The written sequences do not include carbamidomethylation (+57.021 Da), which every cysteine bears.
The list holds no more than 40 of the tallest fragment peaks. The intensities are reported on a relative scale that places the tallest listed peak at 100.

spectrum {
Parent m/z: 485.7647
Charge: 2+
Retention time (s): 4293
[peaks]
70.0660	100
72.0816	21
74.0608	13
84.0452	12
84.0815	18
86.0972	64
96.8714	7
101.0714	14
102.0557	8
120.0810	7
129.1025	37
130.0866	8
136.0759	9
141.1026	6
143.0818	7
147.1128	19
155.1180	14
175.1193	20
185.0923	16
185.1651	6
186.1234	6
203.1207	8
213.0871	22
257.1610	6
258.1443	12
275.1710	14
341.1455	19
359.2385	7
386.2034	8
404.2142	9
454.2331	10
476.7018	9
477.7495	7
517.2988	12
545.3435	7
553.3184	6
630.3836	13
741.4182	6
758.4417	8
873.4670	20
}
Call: GFNVIHQR
P(correct): 90%
Calculated mass: 969.5144 Da
Mass error: +0.4 ppm
Bond coverage: 2 of 7
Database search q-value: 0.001
Order taken from the database: G1-V4, I5-Q7
Annotation: {"immonium V": 72.08, "immonium Q-NH3": 84.05, "immonium L/I": 86.10, "immonium Q": 101.07, "immonium F": 120.08, "y1": 175.12, "y4": 553.32}

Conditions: The sample: organism: Synechococcus; treatment: cyanophage infection. The enzyme used for digestion was trypsin. Spectra were recorded on Q Exactive using HCD fragmentation.